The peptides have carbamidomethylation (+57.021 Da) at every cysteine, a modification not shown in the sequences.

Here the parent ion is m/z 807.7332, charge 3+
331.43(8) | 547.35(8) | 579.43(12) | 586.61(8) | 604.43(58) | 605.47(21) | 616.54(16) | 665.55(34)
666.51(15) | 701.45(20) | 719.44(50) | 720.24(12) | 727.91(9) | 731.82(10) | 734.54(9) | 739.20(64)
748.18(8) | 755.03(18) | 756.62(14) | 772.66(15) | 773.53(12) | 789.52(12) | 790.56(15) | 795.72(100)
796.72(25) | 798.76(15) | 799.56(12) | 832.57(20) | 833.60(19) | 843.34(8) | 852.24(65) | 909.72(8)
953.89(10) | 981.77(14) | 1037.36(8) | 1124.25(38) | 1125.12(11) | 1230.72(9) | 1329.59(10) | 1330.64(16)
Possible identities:
  [Gln->pyro-Glu]-QTSDTVSGEKDVVFLIDGSEGVR - near certain, 99%
Calculated mass: 2420.1707 Da | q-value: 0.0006 | Precursor neutral mass: 2420.178 Da | Stretches of unproven order: Q1-T5, V6-V12, G21-V22
Annotated peaks:
331.43 y3
547.35 y5
604.43 y6
719.44 y7
832.57 y8
953.89 y18++
1230.72 b12
1329.59 b13
665.55 b13++
739.20 b14++
795.72 b15++
852.24 b16++
909.72 b17++
981.77 b19++
1124.25 b22++
586.61 y6-H2O
701.45 y7-H2O
1037.36 b20-H2O++
605.47 y6 M+1

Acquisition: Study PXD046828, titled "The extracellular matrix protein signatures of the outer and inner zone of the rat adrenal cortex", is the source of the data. organism=Rattus norvegicus. The sample: strain: Sprague-Dawley; extract: decellularized extracellular matrix; sex: female. The protease here was trypsin. Instrument: LTQ Orbitrap Velos, CID. Fragments were measured at unit resolution, so match them within 0.5 m/z.